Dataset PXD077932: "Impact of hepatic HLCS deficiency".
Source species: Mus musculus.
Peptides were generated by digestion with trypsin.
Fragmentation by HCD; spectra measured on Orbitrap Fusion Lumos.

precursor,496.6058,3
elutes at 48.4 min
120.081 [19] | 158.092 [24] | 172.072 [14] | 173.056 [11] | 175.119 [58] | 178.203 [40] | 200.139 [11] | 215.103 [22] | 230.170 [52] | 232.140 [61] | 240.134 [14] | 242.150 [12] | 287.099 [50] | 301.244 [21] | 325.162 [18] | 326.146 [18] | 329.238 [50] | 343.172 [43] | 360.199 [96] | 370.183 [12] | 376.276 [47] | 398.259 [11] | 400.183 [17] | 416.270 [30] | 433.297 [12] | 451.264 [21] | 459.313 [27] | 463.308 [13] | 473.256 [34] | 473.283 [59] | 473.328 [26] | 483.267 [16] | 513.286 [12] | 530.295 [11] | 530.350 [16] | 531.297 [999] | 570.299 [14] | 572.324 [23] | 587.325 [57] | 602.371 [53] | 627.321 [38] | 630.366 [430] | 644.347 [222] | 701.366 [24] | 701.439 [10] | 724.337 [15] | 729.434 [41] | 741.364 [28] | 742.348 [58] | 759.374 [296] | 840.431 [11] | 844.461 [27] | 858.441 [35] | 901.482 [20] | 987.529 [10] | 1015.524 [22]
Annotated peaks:
b3 531.297
b4 630.366
y7 759.374
y6 644.347
y3 360.199
y2 232.140
y4 473.283
y1 175.119
y7-NH3 742.348
y5 587.325
a4 602.371
tag ion 230.170
internal DGN 287.099
b1 329.238
y3-NH3 343.172
b5 729.434
y6-NH3 627.321
y8 858.441
b2 416.270
y7-H2O 741.364
b6 844.461
y1-NH3 158.092
b8 1015.524
internal DV 215.103
a1 301.244
b7 901.482
internal DGNI 400.183
internal GN 172.072
y5-NH3 570.299
internal IQ 242.150
b3-H2O 513.286
b2-H2O 398.259
y8-H2O 840.431
internal DG 173.056
a5 701.439
a8 987.529
Proposed sequence: [TMT6plex]-VSDVVDGNIQGR (99%)
Chemical formula: C59[13C]4H107N18[15N]O22
Calculated mass: 1486.7943 Da
Explained intensity: 88%
Cleavages seen: 11 of 11
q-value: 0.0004
Protein match: Gasdermin-D (Gsdmd, Q9D8T2)
Position in protein: 83-94
Taxon: Mus musculus
Precursor neutral mass: 1486.796 Da